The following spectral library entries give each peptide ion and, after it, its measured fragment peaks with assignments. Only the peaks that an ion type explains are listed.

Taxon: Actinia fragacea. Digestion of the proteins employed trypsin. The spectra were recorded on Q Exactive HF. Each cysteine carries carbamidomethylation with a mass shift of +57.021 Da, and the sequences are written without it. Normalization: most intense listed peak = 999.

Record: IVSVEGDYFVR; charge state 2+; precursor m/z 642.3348
102.055	44	E immonium
120.080	170	F immonium
136.075	156	Y immonium
159.112	150	int. VS-CO
173.055	87	int. GD
175.118	88	y1
185.164	580	a2
187.107	82	int. VS
213.159	286	b2
282.180	117	b3-H2O
300.190	105	b3
584.316	145	y4
756.361	306	y6
885.406	377	y7
984.468	131	y8
1071.505	999	y9
1170.564	56	y10
ID confidence: secure, 99%

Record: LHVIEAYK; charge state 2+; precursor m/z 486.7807
102.055	97	E immonium
110.071	471	H immonium
129.102	707	y1-H2O
130.086	381	y1-NH3
136.075	439	Y immonium
147.112	630	y1
223.154	268	a2
251.149	999	b2
310.175	279	y2
314.169	101	int. IEA
342.201	125	int. VIE
350.217	315	b3
381.211	251	y3
413.237	137	int. VIEA
430.235	768	y7^2+
510.252	130	y4
592.343	83	b5
623.336	384	y5
663.380	84	b6
722.404	683	y6
ID confidence: secure, 99%

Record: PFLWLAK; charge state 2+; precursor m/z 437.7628
120.081	508	F immonium
129.102	398	y1-H2O
130.086	235	y1-NH3
147.112	350	y1
159.091	385	W immonium
217.133	999	a2
218.149	433	y2
245.128	410	b2
272.173	205	int. LW-CO
300.169	372	int. LW
331.233	308	y3
358.211	318	b3
447.239	318	int. FLW
517.312	275	y4
630.394	598	y5
777.464	687	y6
ID confidence: secure, 99%